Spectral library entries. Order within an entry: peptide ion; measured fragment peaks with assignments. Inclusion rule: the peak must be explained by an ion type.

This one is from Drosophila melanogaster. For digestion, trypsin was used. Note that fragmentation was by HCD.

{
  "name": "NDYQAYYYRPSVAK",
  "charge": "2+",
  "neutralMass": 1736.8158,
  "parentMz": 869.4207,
  "peak_mz": [129.103, 136.076, 147.113, 202.083, 218.150, 230.078, 292.130, 393.141, 501.304, 592.237, 657.405, 820.470, 983.534, 1146.597, 1217.632, 1328.664, 1345.696],
  "i": [95, 67, 23, 13, 12, 53, 22, 48, 27, 24, 24, 29, 69, 77, 100, 21, 26],
  "ion": ["y1-H2O+", "imm Y", "y1+", "a2+", "y2+", "b2+", "internal YQ", "b3+", "y5+", "b5+", "y6+", "y7+", "y8+", "y9+", "y10+", "y11-NH3+", "y11+"]
}
Certainty: almost certain